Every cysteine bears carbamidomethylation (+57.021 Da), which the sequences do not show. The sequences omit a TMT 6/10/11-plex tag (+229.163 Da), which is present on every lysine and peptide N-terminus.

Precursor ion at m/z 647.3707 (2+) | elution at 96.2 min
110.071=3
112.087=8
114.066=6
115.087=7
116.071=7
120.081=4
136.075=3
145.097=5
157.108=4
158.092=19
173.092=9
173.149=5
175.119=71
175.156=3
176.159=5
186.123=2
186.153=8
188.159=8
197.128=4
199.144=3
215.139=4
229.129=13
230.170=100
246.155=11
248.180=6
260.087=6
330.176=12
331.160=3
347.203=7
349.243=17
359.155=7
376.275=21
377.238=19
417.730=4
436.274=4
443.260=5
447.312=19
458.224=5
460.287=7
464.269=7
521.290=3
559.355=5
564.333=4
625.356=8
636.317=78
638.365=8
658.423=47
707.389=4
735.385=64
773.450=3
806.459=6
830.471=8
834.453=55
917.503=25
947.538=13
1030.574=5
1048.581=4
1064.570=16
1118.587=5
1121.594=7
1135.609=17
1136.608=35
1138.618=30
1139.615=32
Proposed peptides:
#1 FSGDVVLTAR [0.99]
Chemical formula: C55[13C]4H97N14[15N]O17; Explained intensity: 72%
Fragment matches: 112.09 -> imm R-NH3, 120.08 -> imm F, 145.10 -> int. TA-CO, 157.11 -> y1-H2O+, 158.09 -> y1-NH3+, 173.09 -> int. TA, 175.12 -> y1+, 197.13 -> int. LT-H2O, 199.14 -> int. VV, 215.14 -> int. LT, 229.13 -> y2-NH3+, 230.17 -> tag ion, 246.16 -> y2+, 260.09 -> int. SGD, 330.18 -> y3-NH3+, 347.20 -> y3+, 349.24 -> a1+, 359.16 -> int. SGDV, 377.24 -> b1+, 436.27 -> a2+, 443.26 -> y4-NH3+, 460.29 -> y4+, 464.27 -> b2+, 521.29 -> b3+, 559.36 -> y5+, 636.32 -> b4+, 638.37 -> precursor-H2O++, 658.42 -> y6+, 707.39 -> a5+, 735.39 -> b5+, 773.45 -> y7+, 806.46 -> a6+, 830.47 -> y8+, 834.45 -> b6+, 917.50 -> y9+, 947.54 -> b7+, 1030.57 -> b8-H2O+, 1048.58 -> b8+

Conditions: Taxon: Mus musculus. Experimental condition: material: primary lung fibroblasts; tmt channels: control, hypoosmotic, hyperosmotic, low temperature, high temperature (duplicates) mixed in one run. Digestion was done with trypsin. Spectra were recorded on Q Exactive using HCD fragmentation.